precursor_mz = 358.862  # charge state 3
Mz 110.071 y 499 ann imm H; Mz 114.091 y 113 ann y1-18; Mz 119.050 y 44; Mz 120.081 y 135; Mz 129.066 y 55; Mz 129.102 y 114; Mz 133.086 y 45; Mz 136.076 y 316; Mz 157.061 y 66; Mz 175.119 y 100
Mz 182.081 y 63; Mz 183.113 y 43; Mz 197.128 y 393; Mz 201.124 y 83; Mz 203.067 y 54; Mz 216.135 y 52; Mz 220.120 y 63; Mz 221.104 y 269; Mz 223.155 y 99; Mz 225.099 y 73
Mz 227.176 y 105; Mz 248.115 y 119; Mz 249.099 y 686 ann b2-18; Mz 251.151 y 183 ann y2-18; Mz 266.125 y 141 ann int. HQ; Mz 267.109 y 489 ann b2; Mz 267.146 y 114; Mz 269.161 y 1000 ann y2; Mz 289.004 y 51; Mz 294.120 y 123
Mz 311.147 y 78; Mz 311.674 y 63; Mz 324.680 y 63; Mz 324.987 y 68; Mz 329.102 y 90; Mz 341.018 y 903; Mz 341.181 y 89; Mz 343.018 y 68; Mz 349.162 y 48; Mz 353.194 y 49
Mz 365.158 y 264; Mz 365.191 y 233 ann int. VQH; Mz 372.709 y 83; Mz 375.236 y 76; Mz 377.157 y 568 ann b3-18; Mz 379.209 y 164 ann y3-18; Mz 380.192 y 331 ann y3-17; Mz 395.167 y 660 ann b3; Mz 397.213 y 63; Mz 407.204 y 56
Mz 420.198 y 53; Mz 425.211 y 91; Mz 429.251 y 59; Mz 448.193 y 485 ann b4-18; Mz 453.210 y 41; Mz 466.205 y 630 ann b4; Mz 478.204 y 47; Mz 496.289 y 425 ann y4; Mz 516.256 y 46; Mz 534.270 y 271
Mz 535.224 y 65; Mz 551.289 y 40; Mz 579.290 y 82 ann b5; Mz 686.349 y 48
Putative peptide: EHQAIVQHL - almost certain
Modifications: none
Calculated monoisotopic mass: 1073.5618 Da
Matched intensity: 55%
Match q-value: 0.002
From protein: Protein RRP5 homolog (PDCD11, Q14690)
Location: 927-935
Precursor neutral mass: 1073.564 Da

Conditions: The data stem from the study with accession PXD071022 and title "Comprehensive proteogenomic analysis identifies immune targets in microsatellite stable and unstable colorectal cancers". Biological source: Homo sapiens. Sample details: material: primary tumor tissue (colon); clinical group: colorectal adenocarcinoma; extract: HLA class I peptides (W6/32 immunoprecipitation). The peptides went into the measurement without being digested by a protease. Analysis was carried out on Orbitrap Ascend.